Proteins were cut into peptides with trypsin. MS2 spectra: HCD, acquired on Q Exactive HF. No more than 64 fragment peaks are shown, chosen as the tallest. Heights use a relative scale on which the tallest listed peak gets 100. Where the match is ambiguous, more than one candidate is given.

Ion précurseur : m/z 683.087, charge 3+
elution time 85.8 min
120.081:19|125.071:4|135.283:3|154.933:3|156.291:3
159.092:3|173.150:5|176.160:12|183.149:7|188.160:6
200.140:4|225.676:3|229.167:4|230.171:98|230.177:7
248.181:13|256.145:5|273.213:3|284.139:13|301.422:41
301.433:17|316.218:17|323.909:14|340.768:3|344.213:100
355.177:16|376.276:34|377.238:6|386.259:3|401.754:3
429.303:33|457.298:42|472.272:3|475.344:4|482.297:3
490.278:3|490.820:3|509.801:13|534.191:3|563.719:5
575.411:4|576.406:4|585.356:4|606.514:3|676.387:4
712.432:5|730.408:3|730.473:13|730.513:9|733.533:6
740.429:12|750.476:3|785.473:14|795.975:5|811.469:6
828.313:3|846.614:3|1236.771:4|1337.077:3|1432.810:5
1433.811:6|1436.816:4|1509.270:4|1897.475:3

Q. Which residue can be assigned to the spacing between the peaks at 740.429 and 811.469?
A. A difference of 71.040 is observed; it matches alanine (A), residue mass 71.037.

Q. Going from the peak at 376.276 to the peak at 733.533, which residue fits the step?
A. Delta = 357.257; match: lysine (K) with a TMT 6/10/11-plex tag (residue mass 357.258).

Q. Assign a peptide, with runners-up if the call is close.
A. [TMT6plex]-NIPWAFENIK[TMT6plex]K[TMT6plex]
Assignment confidence: highly likely

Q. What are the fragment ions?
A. [(120.08, "immonium F"), (159.09, "immonium W"), (230.17, "tag ion"), (256.15, "internal-PW-CO"), (284.14, "internal-PW"), (316.22, "a1"), (344.21, "b1"), (355.18, "internal-PWA"), (376.28, "y1"), (429.30, "a2"), (457.30, "b2"), (712.43, "a4"), (733.53, "y2"), (740.43, "b4"), (795.98, "y9^2+"), (811.47, "b5"), (846.61, "y3"), (1236.77, "y6")]

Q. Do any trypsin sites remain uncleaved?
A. 1, on the C-terminal side of K10.